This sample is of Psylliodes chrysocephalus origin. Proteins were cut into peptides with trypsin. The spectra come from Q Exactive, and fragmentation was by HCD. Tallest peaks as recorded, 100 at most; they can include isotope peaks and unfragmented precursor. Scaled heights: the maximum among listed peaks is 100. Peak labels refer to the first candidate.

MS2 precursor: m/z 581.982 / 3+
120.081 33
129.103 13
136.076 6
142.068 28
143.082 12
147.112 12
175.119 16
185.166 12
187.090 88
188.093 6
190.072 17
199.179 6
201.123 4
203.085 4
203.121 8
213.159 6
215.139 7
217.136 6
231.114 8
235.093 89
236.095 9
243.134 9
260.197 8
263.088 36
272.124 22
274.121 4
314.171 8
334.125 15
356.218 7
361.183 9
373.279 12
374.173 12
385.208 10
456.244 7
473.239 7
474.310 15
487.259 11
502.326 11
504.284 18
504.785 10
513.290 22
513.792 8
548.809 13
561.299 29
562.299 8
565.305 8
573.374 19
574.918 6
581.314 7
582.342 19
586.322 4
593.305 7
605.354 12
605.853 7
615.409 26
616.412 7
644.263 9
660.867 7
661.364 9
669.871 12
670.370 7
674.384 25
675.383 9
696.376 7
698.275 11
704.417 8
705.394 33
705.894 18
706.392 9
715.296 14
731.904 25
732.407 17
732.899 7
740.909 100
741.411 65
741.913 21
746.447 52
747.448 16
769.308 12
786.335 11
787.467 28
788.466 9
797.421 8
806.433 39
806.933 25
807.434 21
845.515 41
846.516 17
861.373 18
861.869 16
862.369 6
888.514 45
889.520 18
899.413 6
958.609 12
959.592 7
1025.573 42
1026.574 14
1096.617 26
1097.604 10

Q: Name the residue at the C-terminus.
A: Lysine, K.

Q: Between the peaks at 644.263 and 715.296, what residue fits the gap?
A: The residue mass of alanine (A) is 71.037, which matches the gap of 71.033.

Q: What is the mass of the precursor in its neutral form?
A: Result 1742.924 Da; calc: (m/z − 1.00728) × 3.

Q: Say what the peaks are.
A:
y1+ 147.112
y2+ 260.197
y3+ 373.279
y4+ 502.326
y5+ 615.409
y6+ 746.447
y7+ 845.515
y8+ 958.609
b6+ 644.263
b7+ 715.296
b8+ 786.335
b9+ 899.413
y1-H2O+ 129.103
b7-NH3+ 698.275
b8-NH3+ 769.308
y5+ isotope 616.412
y6+ isotope 747.448
y7+ isotope 846.516

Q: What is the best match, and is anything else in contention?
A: ANNSEQAALVMIELLK 99%
Apparently also in the isolation window: MMAAELAHTLLSLGER (3+), giving y1+ 175.119, b2+ 263.088, b3+ 334.125, y3+ 361.183, y5+ 561.299, y6+ 674.384, y7+ 787.467, y8+ 888.514, y9+ 1025.573, y10+ 1096.617